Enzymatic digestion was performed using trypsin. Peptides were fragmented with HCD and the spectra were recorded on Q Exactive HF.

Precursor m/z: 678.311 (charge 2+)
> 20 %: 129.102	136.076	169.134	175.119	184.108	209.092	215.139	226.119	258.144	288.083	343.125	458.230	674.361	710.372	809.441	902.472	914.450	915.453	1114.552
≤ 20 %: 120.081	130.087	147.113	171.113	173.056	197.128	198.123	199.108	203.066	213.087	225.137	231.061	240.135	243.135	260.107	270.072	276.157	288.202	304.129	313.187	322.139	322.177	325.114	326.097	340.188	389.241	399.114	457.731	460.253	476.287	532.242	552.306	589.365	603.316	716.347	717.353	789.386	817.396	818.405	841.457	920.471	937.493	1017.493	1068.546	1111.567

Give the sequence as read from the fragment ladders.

The precursor at m/z 678.311 with charge 2+ has a neutral mass of 1354.607 Da.

The y series goes from the C-terminus, and its starting value is water plus a proton (19.018):
y1 147.113: +128.095 = K
y2 276.157: +129.044 = E
y3 389.241: +113.084 = L/I
y4 552.306: +163.065 = Y
y6 710.372: +158.066 = a gap that fits A + S, or G + T (order open)
y7 809.441: +99.069 = V
y8 937.493: +128.052 = Q
y9 1068.546: +131.053 = M
Whole peptide (MH+) minus the last y ion: 287.07 = a gap that this step does not resolve

With a proton (1.007) as the starting point, the b ladder from the N-terminus reads:
b2 173.056: +172.049 = a gap that fits D + G (order open)
b3 288.083: +115.027 = D

Combined: [gap 172.049]DMQV[gap 158.066]YLEK. These steps give only the mass of each gap. L = Leu or Ile.

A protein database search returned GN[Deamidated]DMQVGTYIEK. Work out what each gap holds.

GN[Deamidated] weighs 172.048, for the gap of 172.049.
GT weighs 158.069, for the gap of 158.066.
The peptide's calculated mass is 1354.607 Da.

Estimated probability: 0.99
Fragment ions:
129.102 → y1-H2O
130.087 → y1-NH3
136.076 → imm Y
147.113 → y1
173.056 → b2
258.144 → y2-H2O
270.072 → b3-H2O
276.157 → y2
288.083 → b3
304.129 → int(GTY-H2O)
322.139 → int(GTY)
389.241 → y3
460.253 → y8-H2O²⁺
552.306 → y4
710.372 → y6
809.441 → y7
920.471 → y8-NH3
937.493 → y8
1068.546 → y9